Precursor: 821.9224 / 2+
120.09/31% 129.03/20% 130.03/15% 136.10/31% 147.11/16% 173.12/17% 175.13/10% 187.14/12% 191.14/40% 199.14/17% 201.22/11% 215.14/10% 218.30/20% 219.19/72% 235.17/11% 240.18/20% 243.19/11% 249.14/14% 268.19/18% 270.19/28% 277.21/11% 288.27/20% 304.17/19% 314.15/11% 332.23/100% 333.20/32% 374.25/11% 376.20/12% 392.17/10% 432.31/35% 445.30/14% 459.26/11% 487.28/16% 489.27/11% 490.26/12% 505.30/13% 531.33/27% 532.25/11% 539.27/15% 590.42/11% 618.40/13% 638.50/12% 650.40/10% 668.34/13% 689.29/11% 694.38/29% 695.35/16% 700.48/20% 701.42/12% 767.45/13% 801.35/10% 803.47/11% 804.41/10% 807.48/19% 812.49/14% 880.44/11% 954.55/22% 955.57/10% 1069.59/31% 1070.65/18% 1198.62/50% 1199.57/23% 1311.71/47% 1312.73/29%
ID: M[+15.9949]ALLEDFLYVVDAK, probability 0.99
Modified residues: oxidation on M1; Bonds covered: 11 of 13; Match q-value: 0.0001; Protein match: TCTP domain-containing protein (A0A913XZR7); Neutral mass: 1641.830 Da
Ions assigned: 147.11 = y1, 218.30 = y2, 432.31 = y4, 531.33 = y5, 694.38 = y6, 807.48 = y7, 954.55 = y8, 1069.59 = y9, 1198.62 = y10, 1311.71 = y11, 219.19 = b2, 332.23 = b3, 445.30 = b4, 689.29 = b6, 129.03 = y1-H2O, 314.15 = b3-H2O, 191.14 = a2, 304.17 = a3, 201.22 = y2-NH3 or b2-H2O, 136.10 = imm(Y), 532.25 = y5 iso1, 695.35 = y6 iso1, 955.57 = y8 iso1, 1070.65 = y9 iso1, 1199.57 = y10 iso1, 1312.73 = y11 iso1

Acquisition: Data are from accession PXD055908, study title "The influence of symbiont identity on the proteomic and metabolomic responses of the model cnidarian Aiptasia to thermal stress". Species: Exaiptasia diaphana. Sample details: material: host tissue fraction (symbionts removed). Digestion enzyme: trypsin. The spectra come from Orbitrap Fusion Lumos, and fragmentation was by HCD. Expect fragment mass errors of up to 0.5 m/z.